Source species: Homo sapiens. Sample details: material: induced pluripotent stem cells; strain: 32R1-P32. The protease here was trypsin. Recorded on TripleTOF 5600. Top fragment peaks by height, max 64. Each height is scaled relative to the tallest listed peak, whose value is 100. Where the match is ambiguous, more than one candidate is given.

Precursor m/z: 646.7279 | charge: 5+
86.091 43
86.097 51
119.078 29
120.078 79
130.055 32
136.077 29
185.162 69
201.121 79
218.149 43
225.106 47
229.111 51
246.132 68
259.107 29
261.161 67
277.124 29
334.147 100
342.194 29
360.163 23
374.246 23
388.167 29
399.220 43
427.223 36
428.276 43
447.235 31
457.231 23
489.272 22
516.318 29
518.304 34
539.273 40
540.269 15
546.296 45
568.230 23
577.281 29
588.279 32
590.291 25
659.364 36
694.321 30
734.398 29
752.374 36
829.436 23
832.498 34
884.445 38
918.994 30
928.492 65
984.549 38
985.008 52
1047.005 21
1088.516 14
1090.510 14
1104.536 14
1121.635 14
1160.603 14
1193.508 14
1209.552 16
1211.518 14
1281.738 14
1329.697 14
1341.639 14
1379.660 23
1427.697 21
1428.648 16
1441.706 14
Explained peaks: 86.097 [immonium L/I], 120.078 [immonium F], 185.162 [a2], 201.121 [y2-NH3], 218.149 [y2], 399.220 [b4], 489.272 [internal FLEV], 546.296 [b5], 659.364 [b6], 984.549 [y9], 1121.635 [y10], 1379.660 [y12-NH3], 1441.706 [b25-NH3++]
Likeliest peptide: LVGEFLEVTC(+57.02)INPTFIC(+57.02)DHPQIMSPLAK
Chance of being right: 60%
Measured neutral mass: 3228.603 Da